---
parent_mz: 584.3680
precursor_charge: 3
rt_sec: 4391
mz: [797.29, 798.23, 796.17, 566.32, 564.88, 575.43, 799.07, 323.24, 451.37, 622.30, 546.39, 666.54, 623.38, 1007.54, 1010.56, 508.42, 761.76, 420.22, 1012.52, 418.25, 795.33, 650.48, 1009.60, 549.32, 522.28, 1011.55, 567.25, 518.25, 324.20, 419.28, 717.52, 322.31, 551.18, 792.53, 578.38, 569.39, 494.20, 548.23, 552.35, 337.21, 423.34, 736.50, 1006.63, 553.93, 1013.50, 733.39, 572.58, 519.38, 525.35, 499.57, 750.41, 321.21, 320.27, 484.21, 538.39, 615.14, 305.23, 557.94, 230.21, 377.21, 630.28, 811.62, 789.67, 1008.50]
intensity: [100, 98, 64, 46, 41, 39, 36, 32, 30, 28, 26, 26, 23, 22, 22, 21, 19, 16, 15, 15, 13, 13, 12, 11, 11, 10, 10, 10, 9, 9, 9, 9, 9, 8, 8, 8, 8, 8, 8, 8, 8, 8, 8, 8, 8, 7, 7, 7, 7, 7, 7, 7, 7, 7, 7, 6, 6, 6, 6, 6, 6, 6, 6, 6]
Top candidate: (tmtpro)-DK(tmtpro)YITAK(tmtpro) (probable)
Mods: a TMTpro tag on the N-terminus, a TMTpro tag on K2 and a TMTpro tag on K7; Calculated monoisotopic mass: 1750.0811 Da; Bonds covered: 5 of 6; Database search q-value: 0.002; Taxon: Homo sapiens; Order not shown by the fragments: K2-Y3
Assignments:
b4^2+: 564.88
y1: 451.37
y6^2+: 666.54
b3^2+: 508.42
b1: 420.22
y2: 522.28
precursor-18^3+: 578.38
y4: 736.50

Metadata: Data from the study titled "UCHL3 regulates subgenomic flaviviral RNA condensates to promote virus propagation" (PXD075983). Biological source: Homo sapiens. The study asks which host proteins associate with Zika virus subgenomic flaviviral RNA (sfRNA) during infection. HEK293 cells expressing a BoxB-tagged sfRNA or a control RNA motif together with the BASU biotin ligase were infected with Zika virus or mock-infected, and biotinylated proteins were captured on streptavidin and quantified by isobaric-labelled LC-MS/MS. Experimental condition: strain: HEK293; material: streptavidin pulldown of cell lysate; extract: biotinylated proteins (BASU proximity labelling, streptavidin enrichment); mixed conditions: ZIKV sfRNA-BoxB or control RNA motif, Zika virus or mock infection. The proteins underwent trypsin digestion. Acquired on Q Exactive HF with CID. Fragment masses are of low resolution, good to about 0.5 m/z.